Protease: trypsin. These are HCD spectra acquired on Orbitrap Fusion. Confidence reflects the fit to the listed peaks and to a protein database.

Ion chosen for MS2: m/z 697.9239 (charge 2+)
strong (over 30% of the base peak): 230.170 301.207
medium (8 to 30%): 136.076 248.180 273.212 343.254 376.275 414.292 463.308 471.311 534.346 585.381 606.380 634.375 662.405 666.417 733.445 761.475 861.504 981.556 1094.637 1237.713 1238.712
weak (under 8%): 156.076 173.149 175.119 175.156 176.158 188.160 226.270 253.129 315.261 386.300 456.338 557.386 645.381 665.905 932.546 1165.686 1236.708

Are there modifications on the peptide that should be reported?
Yes; a TMT 6/10/11-plex tag on the N-terminus and a TMT 6/10/11-plex tag on K9.

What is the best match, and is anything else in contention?
1) (+229.16)-ALGYVQASK(+229.16) (confidence 0.99)

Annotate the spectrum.
m/z 230.170: intact tag
m/z 301.207: b1
m/z 634.375: b4
m/z 376.275: y1
m/z 273.212: a1
m/z 471.311: b3
m/z 662.405: y4
m/z 733.445: b5
m/z 414.292: b2
m/z 981.556: y7
m/z 534.346: y3
m/z 606.380: a4
m/z 463.308: y2
m/z 861.504: b6
m/z 761.475: y5
m/z 136.076: Y immonium
m/z 1094.637: y8
m/z 932.546: b7
m/z 386.300: a2
m/z 645.381: y4-17

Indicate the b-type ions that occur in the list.
b1, b2, b3, b4, b5, b6 and b7.